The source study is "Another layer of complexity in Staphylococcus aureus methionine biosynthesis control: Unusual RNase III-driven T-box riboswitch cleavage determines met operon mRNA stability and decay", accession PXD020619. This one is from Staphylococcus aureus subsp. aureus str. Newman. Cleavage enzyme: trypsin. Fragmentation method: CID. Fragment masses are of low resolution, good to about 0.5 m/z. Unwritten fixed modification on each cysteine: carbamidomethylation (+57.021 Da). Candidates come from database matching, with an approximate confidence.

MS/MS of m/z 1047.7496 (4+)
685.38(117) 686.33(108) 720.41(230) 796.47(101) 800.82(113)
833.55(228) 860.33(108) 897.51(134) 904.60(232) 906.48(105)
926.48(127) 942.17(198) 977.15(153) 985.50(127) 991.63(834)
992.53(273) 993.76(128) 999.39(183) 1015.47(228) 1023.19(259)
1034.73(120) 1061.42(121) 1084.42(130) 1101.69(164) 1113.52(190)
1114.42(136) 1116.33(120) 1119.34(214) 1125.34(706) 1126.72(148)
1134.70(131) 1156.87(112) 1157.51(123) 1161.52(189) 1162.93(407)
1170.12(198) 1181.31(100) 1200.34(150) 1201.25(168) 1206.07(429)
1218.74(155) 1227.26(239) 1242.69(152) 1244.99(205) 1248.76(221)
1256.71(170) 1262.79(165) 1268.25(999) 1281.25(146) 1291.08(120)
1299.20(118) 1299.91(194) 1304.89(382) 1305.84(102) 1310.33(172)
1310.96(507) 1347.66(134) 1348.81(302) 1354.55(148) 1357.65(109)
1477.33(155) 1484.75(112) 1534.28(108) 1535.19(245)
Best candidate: QMQGEEIAEEDLQKAQEQAQAIEKDENISALMNAEQK
Estimated confidence: 0.99
PTMs: none | Calculated mass: 4186.9634 Da | Intensity explained: 33% | Bond coverage: 12 of 36 | Protein match: UPF0342 protein NWMN_1737 (NWMN_1737, A6QI27) | Residues: 56-92 | Precursor neutral mass: 4186.969 Da
Fragment ions:
685.38(117) [b(6)-H2O] 686.33(108) [?] 720.41(230) [y(6)] 796.47(101) [?] 800.82(113) [?]
833.55(228) [y(7)] 860.33(108) [?] 897.51(134) [?] 904.60(232) [y(8)] 906.48(105) [?]
926.48(127) [?] 942.17(198) [?] 977.15(153) [?] 985.50(127) [?] 991.63(834) [y(9)]
992.53(273) [y(9) isotope] 993.76(128) [?] 999.39(183) [?] 1015.47(228) [?] 1023.19(259) [?]
1034.73(120) [?] 1061.42(121) [?] 1084.42(130) [?] 1101.69(164) [?] 1113.52(190) [?]
1114.42(136) [?] 1116.33(120) [y(20) 2+] 1119.34(214) [?] 1125.34(706) [y(30) 3+] 1126.72(148) [?]
1134.70(131) [?] 1156.87(112) [?] 1157.51(123) [?] 1161.52(189) [?] 1162.93(407) [y(31) 3+]
1170.12(198) [?] 1181.31(100) [?] 1200.34(150) [?] 1201.25(168) [?] 1206.07(429) [y(32) 3+]
1218.74(155) [y(11)] 1227.26(239) [?] 1242.69(152) [?] 1244.99(205) [y(22) 2+] 1248.76(221) [?]
1256.71(170) [?] 1262.79(165) [?] 1268.25(999) [?] 1281.25(146) [?] 1291.08(120) [?]
1299.20(118) [?] 1299.91(194) [b(23) 2+] 1304.89(382) [?] 1305.84(102) [?] 1310.33(172) [?]
1310.96(507) [?] 1347.66(134) [y(12)] 1348.81(302) [?] 1354.55(148) [?] 1357.65(109) [?]
1477.33(155) [?] 1484.75(112) [b(13)-NH3] 1534.28(108) [?] 1535.19(245) [?]